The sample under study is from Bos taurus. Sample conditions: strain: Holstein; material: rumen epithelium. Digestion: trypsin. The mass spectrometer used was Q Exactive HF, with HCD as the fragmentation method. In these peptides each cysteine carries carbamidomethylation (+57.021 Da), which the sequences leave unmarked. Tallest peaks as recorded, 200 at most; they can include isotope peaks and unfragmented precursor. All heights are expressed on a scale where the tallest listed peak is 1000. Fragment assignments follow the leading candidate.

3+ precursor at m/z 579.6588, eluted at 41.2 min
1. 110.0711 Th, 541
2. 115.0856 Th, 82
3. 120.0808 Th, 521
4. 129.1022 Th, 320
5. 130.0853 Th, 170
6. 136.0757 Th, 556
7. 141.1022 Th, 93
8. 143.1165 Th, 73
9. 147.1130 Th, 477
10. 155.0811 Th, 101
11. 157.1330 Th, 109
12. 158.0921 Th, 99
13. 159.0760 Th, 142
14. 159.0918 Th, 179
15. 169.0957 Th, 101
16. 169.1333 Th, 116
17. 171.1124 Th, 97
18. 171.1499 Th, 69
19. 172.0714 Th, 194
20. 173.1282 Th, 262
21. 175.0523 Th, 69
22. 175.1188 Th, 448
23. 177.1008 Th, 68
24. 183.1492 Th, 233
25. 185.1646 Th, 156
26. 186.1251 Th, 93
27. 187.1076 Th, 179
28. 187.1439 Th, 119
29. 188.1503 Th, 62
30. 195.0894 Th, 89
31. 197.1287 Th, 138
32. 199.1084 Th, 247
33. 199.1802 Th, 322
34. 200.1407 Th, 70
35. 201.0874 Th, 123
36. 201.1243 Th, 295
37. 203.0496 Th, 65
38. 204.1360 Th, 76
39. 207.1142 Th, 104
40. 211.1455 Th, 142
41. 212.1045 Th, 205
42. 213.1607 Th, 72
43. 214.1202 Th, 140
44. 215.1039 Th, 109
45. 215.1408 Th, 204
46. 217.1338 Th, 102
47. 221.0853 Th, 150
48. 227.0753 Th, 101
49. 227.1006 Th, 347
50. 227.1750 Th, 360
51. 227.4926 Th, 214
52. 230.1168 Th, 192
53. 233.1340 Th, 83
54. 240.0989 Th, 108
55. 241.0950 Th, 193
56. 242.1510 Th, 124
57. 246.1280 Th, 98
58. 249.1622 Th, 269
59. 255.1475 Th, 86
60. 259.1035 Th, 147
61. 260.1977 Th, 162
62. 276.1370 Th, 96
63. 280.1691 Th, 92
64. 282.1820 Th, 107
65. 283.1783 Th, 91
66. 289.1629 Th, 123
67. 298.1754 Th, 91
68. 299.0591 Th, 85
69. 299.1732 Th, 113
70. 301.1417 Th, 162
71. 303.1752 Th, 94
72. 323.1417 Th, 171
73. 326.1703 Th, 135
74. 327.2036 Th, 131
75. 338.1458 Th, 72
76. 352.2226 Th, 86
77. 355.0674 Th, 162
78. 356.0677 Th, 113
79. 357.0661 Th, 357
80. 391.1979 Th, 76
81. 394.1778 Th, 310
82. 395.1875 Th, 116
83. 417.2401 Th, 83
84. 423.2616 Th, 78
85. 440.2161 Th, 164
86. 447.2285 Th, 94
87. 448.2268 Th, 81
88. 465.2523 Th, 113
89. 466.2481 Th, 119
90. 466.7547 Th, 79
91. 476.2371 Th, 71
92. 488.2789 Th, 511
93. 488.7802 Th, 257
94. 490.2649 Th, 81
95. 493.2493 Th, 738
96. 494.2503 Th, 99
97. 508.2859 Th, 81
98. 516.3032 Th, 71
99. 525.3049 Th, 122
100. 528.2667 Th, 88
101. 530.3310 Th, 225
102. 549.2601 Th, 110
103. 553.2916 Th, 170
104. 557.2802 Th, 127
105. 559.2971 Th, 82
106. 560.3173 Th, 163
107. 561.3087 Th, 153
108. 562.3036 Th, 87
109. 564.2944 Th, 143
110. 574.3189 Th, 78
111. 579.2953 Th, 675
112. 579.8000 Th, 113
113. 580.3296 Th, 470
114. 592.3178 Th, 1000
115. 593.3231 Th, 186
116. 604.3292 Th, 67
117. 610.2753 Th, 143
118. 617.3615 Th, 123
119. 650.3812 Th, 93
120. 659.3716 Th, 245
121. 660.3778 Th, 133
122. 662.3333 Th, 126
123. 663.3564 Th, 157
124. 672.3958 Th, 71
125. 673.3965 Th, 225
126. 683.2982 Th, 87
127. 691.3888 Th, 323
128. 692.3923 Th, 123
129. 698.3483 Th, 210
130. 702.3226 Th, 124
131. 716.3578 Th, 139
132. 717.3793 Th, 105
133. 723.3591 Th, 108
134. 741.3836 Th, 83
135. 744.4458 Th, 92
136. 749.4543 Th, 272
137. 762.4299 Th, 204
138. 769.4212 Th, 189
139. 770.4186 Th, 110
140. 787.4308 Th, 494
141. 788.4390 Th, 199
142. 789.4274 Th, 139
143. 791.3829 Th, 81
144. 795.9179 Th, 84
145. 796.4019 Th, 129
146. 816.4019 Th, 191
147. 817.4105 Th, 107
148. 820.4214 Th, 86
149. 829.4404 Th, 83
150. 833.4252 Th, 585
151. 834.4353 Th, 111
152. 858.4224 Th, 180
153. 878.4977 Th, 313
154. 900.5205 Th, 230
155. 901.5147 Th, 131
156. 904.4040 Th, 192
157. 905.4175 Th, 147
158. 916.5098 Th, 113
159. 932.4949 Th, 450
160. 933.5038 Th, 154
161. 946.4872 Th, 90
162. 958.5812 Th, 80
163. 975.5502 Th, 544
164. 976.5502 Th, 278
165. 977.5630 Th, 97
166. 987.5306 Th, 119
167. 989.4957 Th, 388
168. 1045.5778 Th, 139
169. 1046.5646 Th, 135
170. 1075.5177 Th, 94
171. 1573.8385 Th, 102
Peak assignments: 592.32 b6; 493.25 b5; 136.08 imm(Y); 975.55 y8; 110.07 imm(H); 488.28 y8++; 787.43 b15-NH3++; 147.11 y1; 691.39 b7; 129.10 y1-H2O; 878.50 y7; 394.18 b4; 976.55 y8 isotope; 749.45 y6; 488.78 y8++ isotope; 762.43 b8; 593.32 b6 isotope; 323.14 b3; 130.09 y1-NH3; 440.22 internal PEVN; 260.20 y2; 716.36 internal PEVNLY; 326.17 internal PEV; 327.20 internal VNL; 692.39 b7 isotope; 299.17 internal QAV; 1573.84 b15-NH3; 494.25 b5 isotope; 650.38 y5; 195.09 b2; 490.26 internal VNLY; 423.26 y3; 574.32 b6-H2O; 391.20 internal NLY; 672.40 y12++
Leading candidate: GHQAVVVAPEVNLYIK (prob. 0.99)
PTMs: none
Chemical formula: C80H129N21O22
Monoisotopic mass: 1735.9621 Da
Precursor mass error: -4.3 ppm
Intensity explained: 31%
Bond coverage: 13 of 15
Protein: glucuronosyltransferase (UGT1A6, A0AAA9T3U6)
Precursor neutral mass: 1735.955 Da
Order not shown by the fragments: G1-H2, N12-L13
Probable co-eluting peptide: ILVCLLQGSR, charge 2, m/z 579.84; its peaks: 175.12 y1; 227.18 b2; 447.23 y4; 560.32 y5; 673.40 y6; 833.43 y7; 932.49 y8; 1045.58 y9